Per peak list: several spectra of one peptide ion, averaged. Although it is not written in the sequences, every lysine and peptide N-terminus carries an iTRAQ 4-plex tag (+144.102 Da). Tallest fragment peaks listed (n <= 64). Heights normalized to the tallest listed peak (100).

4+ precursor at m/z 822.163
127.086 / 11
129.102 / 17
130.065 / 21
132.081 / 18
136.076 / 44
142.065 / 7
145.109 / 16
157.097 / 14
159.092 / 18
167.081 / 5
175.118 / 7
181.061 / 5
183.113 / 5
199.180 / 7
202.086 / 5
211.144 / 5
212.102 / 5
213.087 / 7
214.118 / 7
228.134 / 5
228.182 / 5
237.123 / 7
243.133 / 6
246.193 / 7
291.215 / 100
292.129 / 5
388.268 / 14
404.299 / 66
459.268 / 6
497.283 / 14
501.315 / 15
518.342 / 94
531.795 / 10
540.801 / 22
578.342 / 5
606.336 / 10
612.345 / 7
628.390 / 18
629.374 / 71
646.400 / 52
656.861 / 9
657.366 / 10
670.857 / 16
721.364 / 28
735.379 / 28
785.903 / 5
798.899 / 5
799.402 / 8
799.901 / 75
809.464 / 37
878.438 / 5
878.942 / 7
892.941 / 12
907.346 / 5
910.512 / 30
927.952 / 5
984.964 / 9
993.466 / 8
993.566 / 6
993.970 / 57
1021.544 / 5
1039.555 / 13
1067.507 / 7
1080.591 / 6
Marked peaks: y1 at 291.215, y3 at 518.342, b11^2+ at 799.901, y4-NH3 at 629.374, y2 at 404.299, b14^2+ at 993.970, y4 at 646.400, imm(Y) at 136.076, y5 at 809.464, y6 at 910.512, b5 at 721.364, b10^2+ at 735.379, b7^2+ at 540.801, y4-H2O at 628.390, imm(W) at 159.092, whole tag at 145.109, b9^2+ at 670.857, y3-NH3 at 501.315, b6^2+ at 497.283, y7 at 1039.555, b12^2+ at 892.941, b4 at 606.336, b7-H2O^2+ at 531.795, b14-H2O^2+ at 984.964, b15^2+ at 1067.507, b3 at 459.268, b6 at 993.566, int. LE at 243.133, b7 at 1080.591, int. NL at 228.134, y7-H2O at 1021.544, a4 at 578.342, int. YQ at 292.129
What it could be:
- VTNFDKSPYEEWSDFLETYQNLK - 99%
Chemical formula: C143[13C]9H221N32[15N]3O46
Theoretical neutral mass: 3284.6243 Da
Intensity explained: 78%
Order not shown by the fragments: V1-N3, P8-Y9, S13-D14

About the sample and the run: The sample derives from Plasmodium falciparum. Fragmentation was done with HCD.